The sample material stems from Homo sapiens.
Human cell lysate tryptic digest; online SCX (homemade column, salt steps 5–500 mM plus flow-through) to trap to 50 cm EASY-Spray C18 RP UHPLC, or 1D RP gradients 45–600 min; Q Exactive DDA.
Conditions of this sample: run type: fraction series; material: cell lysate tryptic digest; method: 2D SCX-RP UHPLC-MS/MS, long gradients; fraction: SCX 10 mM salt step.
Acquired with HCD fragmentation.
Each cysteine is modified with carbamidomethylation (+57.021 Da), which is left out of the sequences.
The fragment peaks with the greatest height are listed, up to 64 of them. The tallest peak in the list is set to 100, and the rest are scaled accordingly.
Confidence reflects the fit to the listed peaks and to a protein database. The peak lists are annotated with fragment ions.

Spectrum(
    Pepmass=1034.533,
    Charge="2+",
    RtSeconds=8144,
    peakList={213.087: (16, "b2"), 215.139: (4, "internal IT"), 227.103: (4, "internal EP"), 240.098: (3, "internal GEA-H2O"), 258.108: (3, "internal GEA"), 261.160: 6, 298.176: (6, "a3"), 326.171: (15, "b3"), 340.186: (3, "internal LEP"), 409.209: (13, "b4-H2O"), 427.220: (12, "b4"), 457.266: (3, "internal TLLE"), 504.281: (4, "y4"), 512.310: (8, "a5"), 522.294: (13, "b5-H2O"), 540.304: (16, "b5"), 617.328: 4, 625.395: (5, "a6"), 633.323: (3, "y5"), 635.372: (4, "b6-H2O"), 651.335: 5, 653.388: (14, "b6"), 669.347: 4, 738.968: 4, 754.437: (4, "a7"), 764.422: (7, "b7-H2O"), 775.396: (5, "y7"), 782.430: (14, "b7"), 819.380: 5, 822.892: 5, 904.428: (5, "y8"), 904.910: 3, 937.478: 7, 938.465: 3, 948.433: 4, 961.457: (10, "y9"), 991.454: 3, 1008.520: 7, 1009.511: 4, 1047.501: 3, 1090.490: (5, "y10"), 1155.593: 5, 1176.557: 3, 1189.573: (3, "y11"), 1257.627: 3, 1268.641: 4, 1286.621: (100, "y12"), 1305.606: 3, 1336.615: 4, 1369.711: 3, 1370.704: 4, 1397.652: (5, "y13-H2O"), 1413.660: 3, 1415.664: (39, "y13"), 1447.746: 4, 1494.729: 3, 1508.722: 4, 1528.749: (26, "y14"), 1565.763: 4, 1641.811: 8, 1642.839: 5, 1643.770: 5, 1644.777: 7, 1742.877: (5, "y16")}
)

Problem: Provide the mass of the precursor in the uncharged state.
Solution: The neutral mass is 2067.051 Da, from (m/z − 1.00728) × 2.

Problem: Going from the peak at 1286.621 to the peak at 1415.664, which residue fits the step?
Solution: Difference 129.043, in line with glutamate (E) (residue mass 129.043).

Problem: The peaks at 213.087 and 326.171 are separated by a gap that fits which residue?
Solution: The gap comes to 113.084. The residue that fits is leucine or isoleucine (L/I), residue mass 113.084.

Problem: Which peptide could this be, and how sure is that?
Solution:
- PDITLLEPVEGEAAEELSR, 0.99

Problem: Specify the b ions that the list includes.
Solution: b2, b3, b4, b5, b6 and b7.

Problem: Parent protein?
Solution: DNA-directed RNA polymerases I and III subunit RPAC1 (POLR1C, O15160), residues 237 to 255.